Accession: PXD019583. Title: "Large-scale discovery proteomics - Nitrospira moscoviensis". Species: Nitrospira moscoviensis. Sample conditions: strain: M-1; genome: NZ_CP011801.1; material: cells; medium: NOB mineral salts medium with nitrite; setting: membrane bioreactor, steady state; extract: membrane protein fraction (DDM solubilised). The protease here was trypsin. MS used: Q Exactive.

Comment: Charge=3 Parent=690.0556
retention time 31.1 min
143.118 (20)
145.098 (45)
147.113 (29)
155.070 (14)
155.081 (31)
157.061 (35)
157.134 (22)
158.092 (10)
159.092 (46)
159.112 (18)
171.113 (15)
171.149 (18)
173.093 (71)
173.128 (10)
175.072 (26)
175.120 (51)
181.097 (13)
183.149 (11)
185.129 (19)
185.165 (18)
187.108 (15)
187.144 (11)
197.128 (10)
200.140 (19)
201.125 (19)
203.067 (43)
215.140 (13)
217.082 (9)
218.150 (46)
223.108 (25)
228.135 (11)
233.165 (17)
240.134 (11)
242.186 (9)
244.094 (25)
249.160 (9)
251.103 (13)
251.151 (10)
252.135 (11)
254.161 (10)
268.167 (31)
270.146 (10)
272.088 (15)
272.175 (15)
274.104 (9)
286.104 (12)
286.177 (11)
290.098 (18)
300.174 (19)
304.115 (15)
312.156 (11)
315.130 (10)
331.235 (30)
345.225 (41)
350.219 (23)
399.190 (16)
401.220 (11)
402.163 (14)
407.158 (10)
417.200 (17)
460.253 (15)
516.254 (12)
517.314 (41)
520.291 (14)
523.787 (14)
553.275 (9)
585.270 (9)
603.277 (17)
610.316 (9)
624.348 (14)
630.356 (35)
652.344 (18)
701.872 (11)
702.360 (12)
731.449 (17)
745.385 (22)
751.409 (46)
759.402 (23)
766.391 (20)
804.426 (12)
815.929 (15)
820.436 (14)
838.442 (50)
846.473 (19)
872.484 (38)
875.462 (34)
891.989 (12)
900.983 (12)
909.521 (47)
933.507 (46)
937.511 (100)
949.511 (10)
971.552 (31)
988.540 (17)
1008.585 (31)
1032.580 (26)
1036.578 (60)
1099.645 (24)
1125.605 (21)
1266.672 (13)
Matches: {"TAIPRPDSVVVSDTIWIAK": "secure"}
Elemental formula: C94H154N24O28
Calculated monoisotopic mass: 2067.1364 Da
Explained intensity: 46%
Cleavages seen: 13 of 18
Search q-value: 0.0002
Protein match: Putative Peptidase M20 (NITMOv2_4593, A0A0K2GJ51)
Protein's organism: Nitrospira moscoviensis
Observed mass: 2067.145 Da
Residues the ladder does not order: T1-A2, P4-D7, T14-I15
Assigned peaks: b9 (937.511) | b2 (173.093) | b10 (1036.578) | b8 (838.442) | a9 (909.521) | y8 (933.507) | y2 (218.150) | imm. W (159.092) | b7 (751.409) | a2 (145.098) | y4 (517.314) | b2-H2O (155.081) | b3-H2O (268.167) | a10 (1008.585) | y3 (331.235) | y1 (147.113) | y9 (1032.580) | y7 (846.473) | y2-NH3 (201.125) | y2-H2O (200.140) | int(PRPDSV) (652.344) | int(SDTI) (417.200) | y6 (731.449) | int(PDSV) (399.190) | int(SDT) (304.115) | b9-H2O++ (460.253) | b8-H2O (820.436) | int(SDT-H2O) (286.104) | y16++ (891.989) | b3 (286.177) | int(TIW) (401.220) | int(PRPDS) (553.275)